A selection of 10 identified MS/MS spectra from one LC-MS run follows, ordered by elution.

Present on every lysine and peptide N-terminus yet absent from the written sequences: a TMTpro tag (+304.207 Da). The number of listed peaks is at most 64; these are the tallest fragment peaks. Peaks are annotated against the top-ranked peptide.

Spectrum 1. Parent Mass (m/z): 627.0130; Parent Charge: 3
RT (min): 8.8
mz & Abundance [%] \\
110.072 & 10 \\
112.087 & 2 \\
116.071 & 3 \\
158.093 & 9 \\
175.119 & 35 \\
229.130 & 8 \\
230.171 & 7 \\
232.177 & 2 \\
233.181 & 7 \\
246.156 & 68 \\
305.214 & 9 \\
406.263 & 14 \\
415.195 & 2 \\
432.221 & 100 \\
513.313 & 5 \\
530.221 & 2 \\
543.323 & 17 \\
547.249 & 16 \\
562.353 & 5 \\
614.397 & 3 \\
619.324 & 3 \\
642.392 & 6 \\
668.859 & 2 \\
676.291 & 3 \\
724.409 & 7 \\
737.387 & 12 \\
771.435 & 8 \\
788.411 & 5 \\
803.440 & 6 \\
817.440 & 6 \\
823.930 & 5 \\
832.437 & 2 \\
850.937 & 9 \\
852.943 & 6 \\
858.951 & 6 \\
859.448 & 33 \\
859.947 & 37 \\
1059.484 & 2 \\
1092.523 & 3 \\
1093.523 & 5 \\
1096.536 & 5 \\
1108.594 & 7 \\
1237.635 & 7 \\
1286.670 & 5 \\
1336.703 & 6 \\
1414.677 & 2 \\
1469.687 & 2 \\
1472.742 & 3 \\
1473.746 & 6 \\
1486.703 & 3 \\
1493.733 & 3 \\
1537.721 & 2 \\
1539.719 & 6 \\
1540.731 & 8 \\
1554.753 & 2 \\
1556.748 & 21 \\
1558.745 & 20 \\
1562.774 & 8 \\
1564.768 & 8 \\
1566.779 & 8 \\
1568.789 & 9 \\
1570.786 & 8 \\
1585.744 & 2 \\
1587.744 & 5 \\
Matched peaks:
y1 +R	175.12
y2 +A	246.16
y4 +GE	432.22
y5 +D	547.25
y6 +E	676.29
y7 +K	1108.59
y8 +E	1237.64
y8 2+	619.32
y9 +V	1336.70
y9 2+	668.86
y10 2+ +H	737.39
b1 +T	406.26
b2 +H	543.32
b3 +V	642.39
b4 +E	771.44
b7 2+ +KED	724.41
b9 2+ +GE	817.44
y1-NH3	158.09
y2-NH3	229.13
y4-NH3	415.20
y5-NH3	530.22
a3	614.40
internal EK	562.35
H immonium	110.07
R-NH3 immonium	112.09
cleaved tag	305.21
Leading candidate: THVEKEDGEAR
Estimated probability: 99%
Other candidates: -

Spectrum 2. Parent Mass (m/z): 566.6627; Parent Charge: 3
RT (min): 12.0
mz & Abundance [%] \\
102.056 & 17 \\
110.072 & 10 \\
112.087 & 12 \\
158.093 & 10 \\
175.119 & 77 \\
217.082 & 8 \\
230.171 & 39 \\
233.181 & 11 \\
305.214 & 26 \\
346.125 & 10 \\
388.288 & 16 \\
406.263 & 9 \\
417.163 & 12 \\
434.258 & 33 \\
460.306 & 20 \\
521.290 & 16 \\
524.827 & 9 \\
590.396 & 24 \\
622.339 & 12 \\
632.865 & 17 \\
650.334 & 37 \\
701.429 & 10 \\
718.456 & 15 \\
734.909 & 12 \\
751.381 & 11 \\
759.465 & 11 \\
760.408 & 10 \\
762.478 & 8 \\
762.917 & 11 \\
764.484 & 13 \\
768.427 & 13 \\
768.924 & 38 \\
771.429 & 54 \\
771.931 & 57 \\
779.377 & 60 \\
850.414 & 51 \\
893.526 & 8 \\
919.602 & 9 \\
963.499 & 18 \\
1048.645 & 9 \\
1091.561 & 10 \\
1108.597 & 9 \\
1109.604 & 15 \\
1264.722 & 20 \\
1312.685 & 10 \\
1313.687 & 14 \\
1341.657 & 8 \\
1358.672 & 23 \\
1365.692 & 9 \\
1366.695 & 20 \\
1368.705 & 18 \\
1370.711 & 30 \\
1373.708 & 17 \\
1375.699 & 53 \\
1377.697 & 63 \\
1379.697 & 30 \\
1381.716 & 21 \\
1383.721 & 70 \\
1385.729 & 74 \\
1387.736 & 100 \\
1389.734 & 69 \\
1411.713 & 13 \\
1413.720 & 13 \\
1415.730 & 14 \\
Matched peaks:
y1 +R	175.12
y5	919.60
y5 2+	460.31
y6 +E	1048.65
y6 2+	524.83
y8 +SE	1264.72
y8 2+	632.87
b1 +E	434.26
b2 +S	521.29
b3 +E	650.33
b4 +E	779.38
b5 +A	850.41
b6 +L	963.50
b7 +Q	1091.56
y1-NH3	158.09
y2-NH3	590.40
y3-NH3	718.46
a1	406.26
a3	622.34
a4	751.38
internal SEE	346.13
internal SEEA	417.16
E immonium	102.06
R-NH3 immonium	112.09
cleaved tag	305.21
Leading candidate: ESEEALQKR
Estimated probability: 99%
Other candidates: -

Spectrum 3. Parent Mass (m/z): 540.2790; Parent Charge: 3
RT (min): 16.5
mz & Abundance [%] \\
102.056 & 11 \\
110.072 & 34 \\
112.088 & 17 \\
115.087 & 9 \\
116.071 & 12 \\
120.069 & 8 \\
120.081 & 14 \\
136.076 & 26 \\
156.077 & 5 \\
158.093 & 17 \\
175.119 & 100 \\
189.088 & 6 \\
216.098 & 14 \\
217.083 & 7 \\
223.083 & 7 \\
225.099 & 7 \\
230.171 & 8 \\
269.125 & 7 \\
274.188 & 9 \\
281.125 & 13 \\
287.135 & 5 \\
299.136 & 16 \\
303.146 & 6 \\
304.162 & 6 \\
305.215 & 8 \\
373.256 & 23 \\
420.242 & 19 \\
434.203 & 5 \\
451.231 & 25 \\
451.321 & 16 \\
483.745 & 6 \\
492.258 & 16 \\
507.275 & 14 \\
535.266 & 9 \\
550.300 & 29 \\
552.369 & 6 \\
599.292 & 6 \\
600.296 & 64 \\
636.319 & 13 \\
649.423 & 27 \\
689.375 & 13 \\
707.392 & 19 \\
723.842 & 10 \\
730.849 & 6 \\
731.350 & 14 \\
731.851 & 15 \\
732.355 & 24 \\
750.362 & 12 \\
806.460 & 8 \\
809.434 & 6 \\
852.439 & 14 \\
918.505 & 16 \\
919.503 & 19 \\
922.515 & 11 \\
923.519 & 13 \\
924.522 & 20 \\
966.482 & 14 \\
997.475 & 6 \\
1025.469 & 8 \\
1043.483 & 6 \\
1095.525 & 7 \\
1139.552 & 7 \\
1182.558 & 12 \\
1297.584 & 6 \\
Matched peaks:
y1 +R	175.12
y2 +E	304.16
y3 +F	451.23
y4 +V	550.30
y7 2+ +NYR	492.26
y9 2+ +SE	600.30
b1 +D	420.24
b2 +S	507.28
b3 +E	636.32
b4 +N	750.36
b6 2+ +YR	535.27
y1-NH3	158.09
y2-NH3	287.14
y3-NH3	434.20
y5-NH3	689.38
y6-NH3	852.44
y7-NH3	966.48
y7-NH3 2+	483.75
y8-NH3	1095.53
y9-NH3	1182.56
b4-H2O	732.36
internal SE-CO	189.09
internal SE	217.08
E immonium	102.06
R-NH3 immonium	112.09
F immonium	120.08
Y immonium	136.08
cleaved tag	305.22
Leading candidate: DSENYRVFER
Estimated probability: 99%
Other candidates: -

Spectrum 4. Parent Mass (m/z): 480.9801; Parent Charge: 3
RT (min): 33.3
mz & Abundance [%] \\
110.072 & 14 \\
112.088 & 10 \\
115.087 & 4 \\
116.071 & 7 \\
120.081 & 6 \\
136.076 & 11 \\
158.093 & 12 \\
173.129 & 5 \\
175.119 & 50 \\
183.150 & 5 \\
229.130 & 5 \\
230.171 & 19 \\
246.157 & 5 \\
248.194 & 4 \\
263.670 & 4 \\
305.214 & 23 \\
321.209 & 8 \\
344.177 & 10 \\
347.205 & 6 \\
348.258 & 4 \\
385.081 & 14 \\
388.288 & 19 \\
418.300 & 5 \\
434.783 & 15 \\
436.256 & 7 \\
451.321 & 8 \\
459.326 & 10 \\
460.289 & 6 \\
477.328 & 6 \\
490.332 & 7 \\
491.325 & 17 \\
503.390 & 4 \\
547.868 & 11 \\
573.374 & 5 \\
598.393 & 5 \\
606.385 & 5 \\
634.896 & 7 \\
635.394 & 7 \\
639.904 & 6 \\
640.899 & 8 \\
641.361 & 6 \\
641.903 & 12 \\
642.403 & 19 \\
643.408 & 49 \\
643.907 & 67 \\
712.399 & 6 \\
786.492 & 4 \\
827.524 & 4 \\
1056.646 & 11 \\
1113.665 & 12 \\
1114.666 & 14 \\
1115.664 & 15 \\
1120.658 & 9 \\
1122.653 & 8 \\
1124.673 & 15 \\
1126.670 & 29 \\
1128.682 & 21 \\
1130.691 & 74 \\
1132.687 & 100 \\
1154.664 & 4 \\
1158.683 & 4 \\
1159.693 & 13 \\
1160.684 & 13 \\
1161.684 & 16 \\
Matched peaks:
y1 +R	175.12
y2 +A	246.16
y3 +T	347.21
y4 +L	460.29
y5 +L	573.37
b1 +M	436.26
b2 2+ +K	434.78
b3 2+ +L	491.33
b4 2+ +L	547.87
b5 2+ +T	598.39
y1-NH3	158.09
y2-NH3	229.13
R-NH3 immonium	112.09
cleaved tag	305.21
Leading candidate: MKLLTAR
Estimated probability: 99%
Other candidates: -

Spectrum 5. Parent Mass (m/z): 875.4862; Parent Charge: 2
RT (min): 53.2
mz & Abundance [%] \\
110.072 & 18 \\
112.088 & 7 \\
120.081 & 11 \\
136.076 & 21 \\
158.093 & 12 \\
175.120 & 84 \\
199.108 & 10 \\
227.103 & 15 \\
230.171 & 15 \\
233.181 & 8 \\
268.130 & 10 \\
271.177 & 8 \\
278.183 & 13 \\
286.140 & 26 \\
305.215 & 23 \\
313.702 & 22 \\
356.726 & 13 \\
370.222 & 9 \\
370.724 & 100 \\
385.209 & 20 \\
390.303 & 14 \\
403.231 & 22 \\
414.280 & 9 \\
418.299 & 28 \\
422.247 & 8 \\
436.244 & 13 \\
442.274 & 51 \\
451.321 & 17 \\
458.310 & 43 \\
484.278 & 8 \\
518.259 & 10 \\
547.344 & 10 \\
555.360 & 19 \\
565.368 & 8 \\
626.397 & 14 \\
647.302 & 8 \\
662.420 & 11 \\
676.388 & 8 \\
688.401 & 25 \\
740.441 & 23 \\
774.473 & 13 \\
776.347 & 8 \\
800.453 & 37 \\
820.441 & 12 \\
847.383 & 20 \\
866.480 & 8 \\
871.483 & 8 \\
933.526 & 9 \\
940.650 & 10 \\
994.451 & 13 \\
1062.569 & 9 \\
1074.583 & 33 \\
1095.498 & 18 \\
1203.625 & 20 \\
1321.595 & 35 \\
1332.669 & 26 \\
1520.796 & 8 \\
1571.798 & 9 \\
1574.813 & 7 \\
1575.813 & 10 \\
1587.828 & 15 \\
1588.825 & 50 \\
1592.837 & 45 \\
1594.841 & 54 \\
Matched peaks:
y1 +R	175.12
y4 +GLL	458.31
y6 +TE	688.40
y10	1074.58
y11 +E	1203.63
y12 +E	1332.67
b1 +I	418.30
b2 +E	547.34
b3 +E	676.39
b5 +GS	820.44
b6 +L	933.53
b7 +E	1062.57
y1-NH3	158.09
y2-NH3	271.18
a1	390.30
prec-H2O 2+	866.48
R-NH3 immonium	112.09
cleaved tag	305.22
Leading candidate: IEEGSLETEGLLR
Estimated probability: 99%
Other candidates: -

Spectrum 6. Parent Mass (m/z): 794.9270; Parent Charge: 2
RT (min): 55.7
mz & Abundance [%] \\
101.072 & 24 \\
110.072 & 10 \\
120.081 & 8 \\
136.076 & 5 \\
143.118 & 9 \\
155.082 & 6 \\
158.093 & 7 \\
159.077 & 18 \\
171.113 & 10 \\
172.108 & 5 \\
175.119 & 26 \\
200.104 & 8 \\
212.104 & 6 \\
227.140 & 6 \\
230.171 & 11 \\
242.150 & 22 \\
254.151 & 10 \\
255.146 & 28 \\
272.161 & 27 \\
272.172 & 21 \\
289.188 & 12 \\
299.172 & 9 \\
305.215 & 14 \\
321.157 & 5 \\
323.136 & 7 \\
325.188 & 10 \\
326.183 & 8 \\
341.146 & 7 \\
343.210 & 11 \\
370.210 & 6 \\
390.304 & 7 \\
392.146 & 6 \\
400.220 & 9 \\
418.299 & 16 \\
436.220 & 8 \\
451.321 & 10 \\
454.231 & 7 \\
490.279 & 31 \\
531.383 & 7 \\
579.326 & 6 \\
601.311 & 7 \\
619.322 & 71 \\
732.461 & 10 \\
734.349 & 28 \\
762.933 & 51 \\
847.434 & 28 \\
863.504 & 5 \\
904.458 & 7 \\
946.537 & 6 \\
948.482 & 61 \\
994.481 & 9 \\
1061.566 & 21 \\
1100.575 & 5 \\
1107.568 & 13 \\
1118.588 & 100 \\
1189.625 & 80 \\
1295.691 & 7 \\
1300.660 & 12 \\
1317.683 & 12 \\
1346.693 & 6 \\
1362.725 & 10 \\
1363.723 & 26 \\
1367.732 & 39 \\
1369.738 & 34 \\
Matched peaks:
y1 +R	175.12
y4 +LQY	579.33
b1 +L	418.30
b2 +L	531.38
b4 +SN	732.46
b5 +M	863.50
y1-NH3	158.09
y2-NH3	321.16
y8-CH4SO	994.48
y9-CH4SO	1107.57
b6-CH4SO	946.54
a1	390.30
prec-CH4SO 2+	762.93
Q immonium	101.07
Y immonium	136.08
cleaved tag	305.22
Leading candidate: LLSNMM(ox)LQYR
Estimated probability: 85%
Other candidates: -

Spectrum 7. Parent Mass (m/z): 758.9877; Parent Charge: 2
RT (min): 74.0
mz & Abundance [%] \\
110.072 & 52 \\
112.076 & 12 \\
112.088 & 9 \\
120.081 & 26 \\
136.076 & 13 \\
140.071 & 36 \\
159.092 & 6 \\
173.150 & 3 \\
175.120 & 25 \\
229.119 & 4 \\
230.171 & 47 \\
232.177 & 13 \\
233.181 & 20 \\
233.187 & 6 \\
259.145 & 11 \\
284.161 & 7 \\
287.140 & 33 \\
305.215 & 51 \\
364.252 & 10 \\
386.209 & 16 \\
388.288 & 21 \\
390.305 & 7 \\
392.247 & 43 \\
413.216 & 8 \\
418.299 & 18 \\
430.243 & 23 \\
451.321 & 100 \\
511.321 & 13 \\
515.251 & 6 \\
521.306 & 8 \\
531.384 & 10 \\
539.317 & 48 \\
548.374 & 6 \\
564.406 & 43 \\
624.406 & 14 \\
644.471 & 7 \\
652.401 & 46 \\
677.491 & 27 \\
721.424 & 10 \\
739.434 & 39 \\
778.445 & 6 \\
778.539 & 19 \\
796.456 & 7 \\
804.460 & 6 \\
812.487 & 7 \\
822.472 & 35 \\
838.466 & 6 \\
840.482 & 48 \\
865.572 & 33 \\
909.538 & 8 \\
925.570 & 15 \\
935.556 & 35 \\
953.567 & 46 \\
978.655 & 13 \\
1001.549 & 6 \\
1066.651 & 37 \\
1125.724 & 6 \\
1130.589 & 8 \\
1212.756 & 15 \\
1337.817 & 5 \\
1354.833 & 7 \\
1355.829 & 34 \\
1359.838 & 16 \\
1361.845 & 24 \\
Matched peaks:
y1 +K	451.32
y2 +I	564.41
y3 +L	677.49
y4 +T	778.54
y5 +S	865.57
y6 +L	978.66
y7 +F	1125.72
b1 +S	392.25
b2 +F	539.32
b3 +L	652.40
b4 +S	739.43
b5 +T	840.48
b6 +L	953.57
b7 +I	1066.65
b2-H2O	521.31
b4-H2O	721.42
b5-H2O	822.47
b6-H2O	935.56
a1	364.25
a2	511.32
a3	624.41
a5	812.49
a6	925.57
F immonium	120.08
cleaved tag	305.22
Leading candidate: SFLSTLIK
Estimated probability: 99%
Other candidates: -

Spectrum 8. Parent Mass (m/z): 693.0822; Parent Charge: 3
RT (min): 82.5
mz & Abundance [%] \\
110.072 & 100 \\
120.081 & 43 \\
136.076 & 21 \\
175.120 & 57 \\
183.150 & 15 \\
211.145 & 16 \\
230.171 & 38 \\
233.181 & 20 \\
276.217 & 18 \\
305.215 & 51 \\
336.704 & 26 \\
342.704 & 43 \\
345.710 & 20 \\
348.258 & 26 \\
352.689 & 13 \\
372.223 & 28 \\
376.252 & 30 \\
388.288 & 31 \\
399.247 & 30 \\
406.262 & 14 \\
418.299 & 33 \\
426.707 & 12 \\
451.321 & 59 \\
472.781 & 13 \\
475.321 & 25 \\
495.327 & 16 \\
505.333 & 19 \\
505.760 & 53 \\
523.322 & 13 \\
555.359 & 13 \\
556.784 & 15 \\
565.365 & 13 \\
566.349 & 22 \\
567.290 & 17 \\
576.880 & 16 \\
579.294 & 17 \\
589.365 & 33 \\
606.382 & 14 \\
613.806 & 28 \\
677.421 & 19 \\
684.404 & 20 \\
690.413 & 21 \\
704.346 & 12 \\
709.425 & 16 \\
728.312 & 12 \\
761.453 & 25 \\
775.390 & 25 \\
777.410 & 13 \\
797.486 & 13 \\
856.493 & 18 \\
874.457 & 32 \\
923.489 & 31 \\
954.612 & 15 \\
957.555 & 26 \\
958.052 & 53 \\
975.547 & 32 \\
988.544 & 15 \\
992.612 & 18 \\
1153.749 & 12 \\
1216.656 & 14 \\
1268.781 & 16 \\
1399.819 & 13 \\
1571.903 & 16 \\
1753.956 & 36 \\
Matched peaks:
y1 +K	451.32
y2 +N	565.37
b1 +I	418.30
b2 +H	555.36
b3 +E	684.40
b3 2+	342.70
b4 +L	797.49
b4 2+	399.25
b5 2+ +F	472.78
H immonium	110.07
F immonium	120.08
cleaved tag	305.22
Leading candidate: IHELFPLLNMNK
Estimated probability: 98%
Other candidates: -
Probably mixed in: TVTAMDVVYALKR/3 at m/z 692.41, with y1 175.12, b2 505.33, b3 606.38, b4 677.42, b6 923.49, y5 954.61

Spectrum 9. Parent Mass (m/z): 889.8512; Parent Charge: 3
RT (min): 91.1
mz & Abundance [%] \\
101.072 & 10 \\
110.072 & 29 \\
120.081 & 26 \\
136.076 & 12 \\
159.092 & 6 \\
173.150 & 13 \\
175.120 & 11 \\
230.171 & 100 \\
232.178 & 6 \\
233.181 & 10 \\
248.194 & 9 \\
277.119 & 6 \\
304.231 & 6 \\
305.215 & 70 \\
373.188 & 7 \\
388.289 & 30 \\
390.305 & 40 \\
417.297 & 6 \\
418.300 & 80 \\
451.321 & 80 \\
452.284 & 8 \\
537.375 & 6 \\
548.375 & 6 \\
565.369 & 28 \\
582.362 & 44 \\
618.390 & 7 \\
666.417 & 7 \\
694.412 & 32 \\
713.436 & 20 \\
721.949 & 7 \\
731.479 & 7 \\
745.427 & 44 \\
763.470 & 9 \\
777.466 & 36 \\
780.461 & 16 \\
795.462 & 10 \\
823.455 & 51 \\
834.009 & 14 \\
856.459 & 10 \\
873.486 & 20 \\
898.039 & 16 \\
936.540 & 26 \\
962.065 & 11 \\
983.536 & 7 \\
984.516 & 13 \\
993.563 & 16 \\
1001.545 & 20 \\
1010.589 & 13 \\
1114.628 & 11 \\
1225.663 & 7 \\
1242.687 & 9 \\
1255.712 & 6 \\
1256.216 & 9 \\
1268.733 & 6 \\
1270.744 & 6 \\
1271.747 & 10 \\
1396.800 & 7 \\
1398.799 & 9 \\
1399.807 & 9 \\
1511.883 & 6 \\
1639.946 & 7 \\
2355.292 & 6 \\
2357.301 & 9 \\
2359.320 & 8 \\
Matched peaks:
y1 +K	451.32
y2 +M	582.36
y3 +Y	745.43
y4 +Q	873.49
y5 +Q	1001.55
y6 +I	1114.63
y7 +Q	1242.69
b1 +L	418.30
b2 +F	565.37
b3 +E	694.41
b4 +E	823.46
b5 +L	936.54
b6 +G	993.56
b7 2+ +K	713.44
b8 2+ +Q	777.47
b9 2+ +I	834.01
b10 2+ +Q	898.04
b11 2+ +Q	962.07
y4-NH3	856.46
y5-NH3	984.52
y7-NH3	1225.66
a1	390.31
a2	537.38
a3	666.42
a4	795.46
internal FE	277.12
internal GKQ	618.39
internal LGKQ	731.48
Q immonium	101.07
F immonium	120.08
Y immonium	136.08
cleaved tag	305.22
Leading candidate: LFEELGKQIQQYMK
Estimated probability: 99%
Other candidates: -

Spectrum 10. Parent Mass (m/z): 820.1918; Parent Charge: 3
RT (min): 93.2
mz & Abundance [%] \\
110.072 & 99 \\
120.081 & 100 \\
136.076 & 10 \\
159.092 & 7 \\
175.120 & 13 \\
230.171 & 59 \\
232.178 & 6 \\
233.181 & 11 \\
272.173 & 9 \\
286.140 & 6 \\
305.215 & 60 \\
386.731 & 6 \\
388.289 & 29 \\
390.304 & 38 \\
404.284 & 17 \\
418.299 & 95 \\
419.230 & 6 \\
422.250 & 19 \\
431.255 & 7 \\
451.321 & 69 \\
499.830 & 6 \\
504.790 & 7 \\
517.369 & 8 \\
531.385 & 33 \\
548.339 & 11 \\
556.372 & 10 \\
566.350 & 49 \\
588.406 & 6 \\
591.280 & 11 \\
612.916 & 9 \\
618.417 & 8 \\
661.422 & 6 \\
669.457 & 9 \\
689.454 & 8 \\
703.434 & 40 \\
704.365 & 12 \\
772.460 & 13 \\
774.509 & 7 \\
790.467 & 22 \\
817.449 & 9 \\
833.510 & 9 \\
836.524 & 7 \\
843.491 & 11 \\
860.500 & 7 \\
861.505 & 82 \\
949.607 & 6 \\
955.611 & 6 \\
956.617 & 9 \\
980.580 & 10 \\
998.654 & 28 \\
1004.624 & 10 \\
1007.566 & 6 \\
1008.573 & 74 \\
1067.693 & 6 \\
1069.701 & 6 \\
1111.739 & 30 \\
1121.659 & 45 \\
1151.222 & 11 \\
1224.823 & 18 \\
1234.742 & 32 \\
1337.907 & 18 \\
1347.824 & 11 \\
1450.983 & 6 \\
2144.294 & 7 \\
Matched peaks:
y1 +K	451.32
y2 +D	566.35
y3 +K	998.65
y3 2+	499.83
y4 +L	1111.74
y4 2+	556.37
y5 +I	1224.82
y5 2+	612.92
y6 +L	1337.91
y6 2+	669.46
y7 +L	1450.98
b1 +I	418.30
b2 +I	531.39
b3 +G	588.41
b4 +D	703.43
b5 +S	790.47
b6 +A	861.51
b7 +F	1008.57
b8 +L	1121.66
b9 +L	1234.74
b10 +I	1347.82
b13 2+ +LKD	1004.62
y2-H2O	548.34
b5-H2O	772.46
b6-H2O	843.49
a1	390.30
a6	833.51
a7	980.58
internal IGD	286.14
internal SAFL	419.23
internal LKD	661.42
internal ILKD	774.51
F immonium	120.08
cleaved tag	305.22
Leading candidate: IIGDSAFLLILKDK
Estimated probability: 99%
Other candidates: -

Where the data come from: The sample is from Mus musculus. The study examines how protein solubility changes in mouse liver with age, profiling soluble and insoluble (insolubilome) protein fractions. Liver tissue fractions from mice of different ages were TMT 18-plex labelled, pooled and fractionated, so each run holds all conditions. Experimental condition: run type: fraction series; material: liver; fraction: 22. Proteins were proteolysed with trypsin. Acquisition: HCD on Orbitrap Exploris 480.